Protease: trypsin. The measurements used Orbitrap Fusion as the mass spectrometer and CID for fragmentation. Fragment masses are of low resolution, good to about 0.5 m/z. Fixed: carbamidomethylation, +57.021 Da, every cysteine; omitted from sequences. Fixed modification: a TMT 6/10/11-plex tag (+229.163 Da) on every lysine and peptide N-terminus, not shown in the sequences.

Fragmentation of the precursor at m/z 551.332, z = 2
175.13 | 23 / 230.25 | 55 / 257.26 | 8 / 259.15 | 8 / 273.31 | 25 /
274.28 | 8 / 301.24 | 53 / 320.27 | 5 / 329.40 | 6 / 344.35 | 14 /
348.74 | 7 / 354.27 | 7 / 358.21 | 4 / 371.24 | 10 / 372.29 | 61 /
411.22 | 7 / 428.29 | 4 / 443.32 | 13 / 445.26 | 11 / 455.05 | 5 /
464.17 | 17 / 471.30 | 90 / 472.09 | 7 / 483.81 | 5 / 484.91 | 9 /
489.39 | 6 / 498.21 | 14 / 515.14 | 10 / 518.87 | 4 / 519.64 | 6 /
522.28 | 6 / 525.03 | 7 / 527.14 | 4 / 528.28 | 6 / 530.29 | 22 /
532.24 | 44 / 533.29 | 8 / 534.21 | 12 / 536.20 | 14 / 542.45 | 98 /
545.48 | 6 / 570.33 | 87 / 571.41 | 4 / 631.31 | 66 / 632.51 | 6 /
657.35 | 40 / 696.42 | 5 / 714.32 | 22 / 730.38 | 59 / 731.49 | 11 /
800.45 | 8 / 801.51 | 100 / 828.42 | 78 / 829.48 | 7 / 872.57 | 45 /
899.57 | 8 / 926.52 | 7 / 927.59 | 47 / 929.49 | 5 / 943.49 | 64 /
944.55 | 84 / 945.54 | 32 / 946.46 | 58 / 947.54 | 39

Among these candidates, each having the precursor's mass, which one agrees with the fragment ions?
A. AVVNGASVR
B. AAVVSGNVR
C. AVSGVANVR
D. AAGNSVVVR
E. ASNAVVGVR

Choice B, AAVVSGNVR. Matched b and y ions: 7 for A, 15 for B, 8 for C, 9 for D and 8 for E.

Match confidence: 99%
What each peak is: 801.51 -> y(8), 542.45 -> precursor-H2O++, 471.30 -> b(3), 570.33 -> b(4), 828.42 -> b(7), 631.31 -> y(6), 372.29 -> b(2), 730.38 -> y(7), 301.24 -> b(1), 927.59 -> b(8), 532.24 -> y(5), 657.35 -> b(5), 273.31 -> a(1), 175.13 -> y(1), 714.32 -> b(6), 344.35 -> a(2), 443.32 -> a(3), 445.26 -> y(4), 731.49 -> y(7) M+1, 371.24 -> y(3)-NH3, 515.14 -> y(5)-NH3, 800.45 -> a(7), 533.29 -> y(5) M+1, 899.57 -> a(8), 829.48 -> b(7) M+1, 354.27 -> b(2)-H2O, 696.42 -> b(6)-H2O, 571.41 -> b(4) M+1